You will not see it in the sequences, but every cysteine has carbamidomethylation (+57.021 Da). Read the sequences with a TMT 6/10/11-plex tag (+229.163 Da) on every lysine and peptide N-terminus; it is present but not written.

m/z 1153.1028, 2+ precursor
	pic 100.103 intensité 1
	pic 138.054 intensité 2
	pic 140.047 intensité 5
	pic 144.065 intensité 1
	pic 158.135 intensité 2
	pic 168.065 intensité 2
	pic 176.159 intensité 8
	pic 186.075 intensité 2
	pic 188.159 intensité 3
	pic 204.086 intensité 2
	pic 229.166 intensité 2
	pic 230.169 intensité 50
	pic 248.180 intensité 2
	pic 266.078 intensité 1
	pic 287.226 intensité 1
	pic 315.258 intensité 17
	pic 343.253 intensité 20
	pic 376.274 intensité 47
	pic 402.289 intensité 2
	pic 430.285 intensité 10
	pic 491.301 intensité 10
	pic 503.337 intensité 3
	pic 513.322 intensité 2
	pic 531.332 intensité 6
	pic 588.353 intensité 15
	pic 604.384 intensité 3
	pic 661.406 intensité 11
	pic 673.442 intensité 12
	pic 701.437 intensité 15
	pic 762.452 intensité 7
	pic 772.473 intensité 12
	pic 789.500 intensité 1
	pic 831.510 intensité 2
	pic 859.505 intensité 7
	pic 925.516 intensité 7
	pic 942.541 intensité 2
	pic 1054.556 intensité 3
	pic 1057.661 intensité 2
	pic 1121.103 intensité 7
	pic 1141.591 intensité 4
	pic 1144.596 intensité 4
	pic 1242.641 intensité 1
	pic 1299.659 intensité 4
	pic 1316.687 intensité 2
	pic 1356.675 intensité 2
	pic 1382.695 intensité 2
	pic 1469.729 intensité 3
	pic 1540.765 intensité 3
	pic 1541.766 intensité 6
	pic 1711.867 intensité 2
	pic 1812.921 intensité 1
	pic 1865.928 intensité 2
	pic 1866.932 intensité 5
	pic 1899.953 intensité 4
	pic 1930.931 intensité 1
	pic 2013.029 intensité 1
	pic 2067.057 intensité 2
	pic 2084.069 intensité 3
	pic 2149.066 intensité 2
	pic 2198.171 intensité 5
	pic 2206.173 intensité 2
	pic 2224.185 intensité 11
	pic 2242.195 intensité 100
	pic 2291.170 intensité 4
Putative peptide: ISTGIASM(+15.99)GTSEYTGLDK, confident
Mods: oxidation on M8
Molecular formula: C93[13C]8H167N21[15N]2O35S
Monoisotopic mass: 2304.1925 Da
Mass error: -0.6 ppm
Backbone bonds with an ion: 17 of 17
Species: Nematostella vectensis
Order not fixed by the main ion series: none
Assignments: y1+ (376.274), y2+ (491.301), y3+ (604.384), y4+ (661.406), y5+ (762.452), y6+ (925.516), y7+ (1054.556), y8+ (1141.591), y9+ (1242.641), y10+ (1299.659), b1+ (343.253), b2+ (430.285), b3+ (531.332), b4+ (588.353), b5+ (701.437), b6+ (772.473), b7+ (859.505), y11-CH4SO+ (1382.695), y12-CH4SO+ (1469.729), y13-CH4SO+ (1540.765), b3-H2O+ (513.322), b8-CH4SO+ (942.541), b12-CH4SO+ (1316.687), b17-CH4SO+ (1865.928), a1+ (315.258), a2+ (402.289), a3+ (503.337), a5+ (673.442), a7+ (831.510), prec-CH4SO++ (1121.103), prec-NH3++ (1144.596), cleaved tag (230.169)

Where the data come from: Sample species: Nematostella vectensis. Experimental condition: material: decellularized mesoglea (extracellular matrix). Protease used: trypsin. Source instrument: Q Exactive.